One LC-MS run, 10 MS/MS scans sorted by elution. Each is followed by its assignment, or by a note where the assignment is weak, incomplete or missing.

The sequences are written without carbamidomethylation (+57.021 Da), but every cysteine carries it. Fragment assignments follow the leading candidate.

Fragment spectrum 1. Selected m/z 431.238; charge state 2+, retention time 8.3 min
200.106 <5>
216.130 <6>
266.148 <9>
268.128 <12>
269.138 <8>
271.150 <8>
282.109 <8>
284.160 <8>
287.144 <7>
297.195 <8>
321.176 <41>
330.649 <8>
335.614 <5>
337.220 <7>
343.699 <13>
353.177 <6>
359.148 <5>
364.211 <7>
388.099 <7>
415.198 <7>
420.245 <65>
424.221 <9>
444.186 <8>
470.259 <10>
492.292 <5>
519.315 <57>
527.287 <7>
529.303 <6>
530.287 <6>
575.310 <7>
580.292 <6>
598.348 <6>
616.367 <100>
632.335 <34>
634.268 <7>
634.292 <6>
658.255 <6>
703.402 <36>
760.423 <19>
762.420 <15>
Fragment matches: y2-H2O at 216.130 | int. SPV-H2O at 266.148 | int. SPV at 284.160 | y3 at 321.176 | y4 at 420.245 | b5-H2O at 424.221 | int. PVVSS at 470.259 | y5 at 519.315 | y6-H2O at 598.348 | y6 at 616.367 | y7 at 703.402 | y8 at 760.423
Potential peptides:
1. TGSPVVSSK | 99%

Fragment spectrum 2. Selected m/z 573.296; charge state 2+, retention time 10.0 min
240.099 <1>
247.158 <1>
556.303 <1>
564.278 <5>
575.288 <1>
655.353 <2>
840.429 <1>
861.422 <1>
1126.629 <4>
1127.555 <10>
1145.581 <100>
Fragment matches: b5 at 655.353 | b7 at 840.429 | y7 at 861.422 | precursor at 1145.581
Potential peptides:
1. RQQLEGQMR | 90%

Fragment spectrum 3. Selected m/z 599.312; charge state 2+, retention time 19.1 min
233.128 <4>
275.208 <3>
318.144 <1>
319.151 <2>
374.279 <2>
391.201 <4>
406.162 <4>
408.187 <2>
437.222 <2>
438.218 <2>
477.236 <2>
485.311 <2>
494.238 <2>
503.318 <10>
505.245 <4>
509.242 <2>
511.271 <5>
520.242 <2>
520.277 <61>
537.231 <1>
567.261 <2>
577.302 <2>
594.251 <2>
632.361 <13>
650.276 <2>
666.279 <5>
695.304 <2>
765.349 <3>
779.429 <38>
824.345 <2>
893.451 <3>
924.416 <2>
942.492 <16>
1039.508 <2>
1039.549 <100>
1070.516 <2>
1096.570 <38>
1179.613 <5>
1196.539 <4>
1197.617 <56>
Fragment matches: y2 at 275.208 | int. GPY at 318.144 | y3 at 374.279 | int. FEE at 406.162 | y4-H2O at 485.311 | y4 at 503.318 | y8-H2O++ at 511.271 | y8++ at 520.277 | int. PYFE at 537.231 | y5 at 632.361 | int. PYFEE at 666.279 | b6 at 695.304 | int. PYFEEV at 765.349 | y6 at 779.429 | b7 at 824.345 | y7 at 942.492 | y8 at 1039.549 | y9 at 1096.570 | precursor at 1197.617
Potential peptides:
1. TGPYFEEVKK | 99%

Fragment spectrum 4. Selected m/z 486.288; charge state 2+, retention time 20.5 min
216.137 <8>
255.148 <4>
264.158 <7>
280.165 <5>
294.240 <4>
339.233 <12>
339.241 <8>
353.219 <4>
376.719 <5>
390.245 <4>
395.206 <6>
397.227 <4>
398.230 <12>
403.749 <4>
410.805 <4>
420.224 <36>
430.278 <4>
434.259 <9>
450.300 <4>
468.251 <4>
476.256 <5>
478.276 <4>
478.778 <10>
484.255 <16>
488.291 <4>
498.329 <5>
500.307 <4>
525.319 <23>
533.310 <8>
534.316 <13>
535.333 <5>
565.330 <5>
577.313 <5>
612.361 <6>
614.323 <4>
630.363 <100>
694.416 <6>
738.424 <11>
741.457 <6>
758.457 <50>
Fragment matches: y2-H2O at 216.137 | int. KPL at 339.241 | int. PLW at 397.227 | y3 at 420.224 | int. PLWS at 484.255 | int. KPLW at 525.319 | y4 at 533.310 | y5 at 630.363 | b6 at 738.424 | y6 at 758.457
Potential peptides:
1. NVKPLWSK | 99%

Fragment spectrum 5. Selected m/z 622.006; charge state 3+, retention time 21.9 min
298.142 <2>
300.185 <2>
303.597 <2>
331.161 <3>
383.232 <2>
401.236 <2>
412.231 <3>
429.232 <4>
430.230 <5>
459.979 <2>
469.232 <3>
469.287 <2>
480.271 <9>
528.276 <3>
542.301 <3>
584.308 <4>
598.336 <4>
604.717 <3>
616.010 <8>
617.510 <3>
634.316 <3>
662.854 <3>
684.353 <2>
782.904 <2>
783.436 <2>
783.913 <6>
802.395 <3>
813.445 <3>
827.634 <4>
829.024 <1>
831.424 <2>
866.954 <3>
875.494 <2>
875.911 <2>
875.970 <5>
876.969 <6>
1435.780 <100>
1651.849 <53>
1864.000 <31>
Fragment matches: b4 at 429.232 | y17+++ at 584.308 | precursor-H2O+++ at 616.010 | y15++ at 782.904 | b8 at 783.436 | y17-H2O++ at 866.954 | y17++ at 875.970 | y14 at 1435.780 | y16 at 1651.849 | precursor at 1864.000
Potential peptides:
1. LVSEPGSINRPGQPGISR | 90%

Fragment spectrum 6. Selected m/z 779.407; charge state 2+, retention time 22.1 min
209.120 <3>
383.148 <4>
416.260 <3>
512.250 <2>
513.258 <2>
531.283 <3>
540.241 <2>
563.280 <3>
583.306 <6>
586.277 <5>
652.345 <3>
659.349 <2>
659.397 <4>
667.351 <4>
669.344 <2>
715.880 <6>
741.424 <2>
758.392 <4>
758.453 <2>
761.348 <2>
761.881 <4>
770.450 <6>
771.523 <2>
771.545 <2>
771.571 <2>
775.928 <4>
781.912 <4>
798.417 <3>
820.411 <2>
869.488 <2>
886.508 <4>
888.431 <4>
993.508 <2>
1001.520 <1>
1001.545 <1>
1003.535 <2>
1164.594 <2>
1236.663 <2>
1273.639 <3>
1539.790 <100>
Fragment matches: y3 at 416.260 | y4 at 531.283 | b5-NH3 at 540.241 | y6-NH3 at 741.424 | y6 at 758.453 | y7-NH3 at 869.488 | y7 at 886.508 | y8 at 1001.545 | y9 at 1164.594
Potential peptides:
1. QPPAYDQVKDQIR | 90%

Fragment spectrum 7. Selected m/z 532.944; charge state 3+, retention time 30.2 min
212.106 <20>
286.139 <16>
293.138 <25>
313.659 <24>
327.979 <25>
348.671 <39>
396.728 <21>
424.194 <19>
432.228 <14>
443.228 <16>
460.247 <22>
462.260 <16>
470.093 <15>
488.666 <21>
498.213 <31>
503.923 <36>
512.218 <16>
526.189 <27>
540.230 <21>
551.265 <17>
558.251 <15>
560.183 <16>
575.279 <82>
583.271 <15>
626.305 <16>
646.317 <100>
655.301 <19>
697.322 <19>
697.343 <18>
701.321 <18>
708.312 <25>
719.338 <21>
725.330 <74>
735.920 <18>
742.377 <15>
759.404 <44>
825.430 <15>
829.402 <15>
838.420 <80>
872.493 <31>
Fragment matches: int. NP at 212.106 | int. ADV at 286.139 | y4-NH3 at 443.228 | y4 at 460.247 | b5-NH3 at 540.230 | y5-NH3 at 558.251 | y5 at 575.279 | y6 at 646.317 | a7 at 697.343 | b7-NH3 at 708.312 | b7 at 725.330 | y7-NH3 at 742.377 | y7 at 759.404 | b8 at 838.420 | y8 at 872.493
Potential peptides:
1. AAYHNPALLADVDAR | 90%

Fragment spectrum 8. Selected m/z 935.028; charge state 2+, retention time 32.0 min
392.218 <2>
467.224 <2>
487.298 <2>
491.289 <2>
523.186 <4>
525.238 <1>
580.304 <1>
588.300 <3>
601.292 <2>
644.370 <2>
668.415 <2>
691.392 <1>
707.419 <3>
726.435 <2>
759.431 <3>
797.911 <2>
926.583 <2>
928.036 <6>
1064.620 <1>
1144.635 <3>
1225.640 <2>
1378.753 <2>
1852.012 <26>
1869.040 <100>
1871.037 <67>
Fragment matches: y4 at 392.218 | b5-NH3 at 467.224 | y5 at 491.289 | b6-NH3 at 580.304 | y6-H2O at 588.300 | b7-H2O at 707.419 | b16-NH3++ at 759.431 | y12 at 1144.635 | b14 at 1378.753 | precursor at 1869.040
Potential peptides:
1. QIAGNLKPGAIVTDVGSTK | 60%
2. something else | 40%

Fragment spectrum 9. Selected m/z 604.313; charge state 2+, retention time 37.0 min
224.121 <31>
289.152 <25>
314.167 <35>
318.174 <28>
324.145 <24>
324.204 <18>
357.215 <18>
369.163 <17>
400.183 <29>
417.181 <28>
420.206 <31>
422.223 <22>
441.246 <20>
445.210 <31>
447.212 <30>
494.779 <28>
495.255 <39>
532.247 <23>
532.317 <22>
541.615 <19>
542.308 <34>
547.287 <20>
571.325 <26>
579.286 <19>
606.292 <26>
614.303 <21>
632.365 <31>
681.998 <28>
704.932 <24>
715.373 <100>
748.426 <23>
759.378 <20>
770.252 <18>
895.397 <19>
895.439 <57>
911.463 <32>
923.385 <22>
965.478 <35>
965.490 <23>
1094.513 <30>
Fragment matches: b3 at 314.167 | y4 at 420.206 | b4 at 445.210 | y6 at 632.365 | y9 at 965.478 | y10 at 1094.513
Potential peptides:
1. LEAMMLVADSK | 90%

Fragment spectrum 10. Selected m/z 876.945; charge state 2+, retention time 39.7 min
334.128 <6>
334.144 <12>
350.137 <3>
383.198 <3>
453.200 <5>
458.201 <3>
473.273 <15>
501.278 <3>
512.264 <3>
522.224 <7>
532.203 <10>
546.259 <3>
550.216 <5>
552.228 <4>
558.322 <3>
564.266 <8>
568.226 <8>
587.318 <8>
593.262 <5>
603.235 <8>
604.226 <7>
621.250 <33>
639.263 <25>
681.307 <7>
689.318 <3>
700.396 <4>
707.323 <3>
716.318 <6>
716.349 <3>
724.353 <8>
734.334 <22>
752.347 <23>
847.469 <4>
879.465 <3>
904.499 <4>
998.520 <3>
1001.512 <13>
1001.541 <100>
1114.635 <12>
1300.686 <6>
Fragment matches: b3-H2O at 334.144 | b4 at 453.200 | y4 at 473.273 | y9++ at 501.278 | b5-H2O at 550.216 | b5 at 568.226 | y5 at 587.318 | b6-H2O at 621.250 | b6 at 639.263 | y6 at 700.396 | a7 at 724.353 | b7-H2O at 734.334 | b7 at 752.347 | y7 at 847.469 | y8 at 904.499 | y9 at 1001.541 | y10 at 1114.635 | y12 at 1300.686
Potential peptides:
1. STYTDALPGFINPQTK | 99%

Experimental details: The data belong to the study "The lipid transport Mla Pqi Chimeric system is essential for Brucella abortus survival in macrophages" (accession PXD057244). In terms of species, the sample is from Brucella abortus. The study characterises Mpc, a lipid transport complex with homology to the Mla and Pqi systems, in Brucella abortus, looking at its roles in envelope stress tolerance, macrophage survival and outer membrane vesicle lipid composition. This proteomics dataset is a Strep-tag pull-down of MpcA from a strain carrying chromosomal MpcA-StrepTag, used to identify its interaction partners. Experimental condition: material: cell lysate; extract: Strep-tag affinity pull-down of MpcA (MagStrep XT beads). The digesting enzyme was trypsin. Acquired on timsTOF Pro.